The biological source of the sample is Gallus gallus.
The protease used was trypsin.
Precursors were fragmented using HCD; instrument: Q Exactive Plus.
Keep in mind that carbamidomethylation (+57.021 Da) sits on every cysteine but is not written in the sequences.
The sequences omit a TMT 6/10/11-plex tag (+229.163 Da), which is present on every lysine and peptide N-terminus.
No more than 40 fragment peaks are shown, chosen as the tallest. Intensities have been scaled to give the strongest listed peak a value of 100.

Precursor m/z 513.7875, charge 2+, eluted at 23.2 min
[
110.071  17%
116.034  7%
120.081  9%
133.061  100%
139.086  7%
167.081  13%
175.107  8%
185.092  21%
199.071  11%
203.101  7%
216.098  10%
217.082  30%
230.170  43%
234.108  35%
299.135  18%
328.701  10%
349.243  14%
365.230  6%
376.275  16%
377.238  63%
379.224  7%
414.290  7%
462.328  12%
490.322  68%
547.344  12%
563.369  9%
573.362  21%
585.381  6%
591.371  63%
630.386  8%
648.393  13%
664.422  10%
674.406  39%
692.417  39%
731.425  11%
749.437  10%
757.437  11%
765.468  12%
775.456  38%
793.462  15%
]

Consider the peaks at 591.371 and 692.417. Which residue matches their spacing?
Peak-to-peak difference 101.046; matches threonine (T), residue mass 101.048.

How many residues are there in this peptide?
The peptide has 7 residues.

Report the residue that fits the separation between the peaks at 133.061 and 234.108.
Measured gap 101.047 versus residue mass 101.048: a match to threonine (T).

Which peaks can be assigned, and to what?
133.061 is y1, 490.322 is b2, 377.238 is b1, 591.371 is b3, 230.170 is cleaved tag, 692.417 is b4, 674.406 is b4-H2O, 775.456 is b5-H2O, 234.108 is y2, 217.082 is y2-NH3, 573.362 is b3-H2O, 185.092 is internal TT-H2O, 793.462 is b5, 349.243 is a1, 462.328 is a2, 765.468 is a5, 664.422 is a4, 216.098 is y2-H2O, 563.369 is a3, 120.081 is imm F, 175.107 is internal TT-CO, 203.101 is internal TT, 116.034 is y1-NH3

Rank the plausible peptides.
FLTTTTN, probability 99%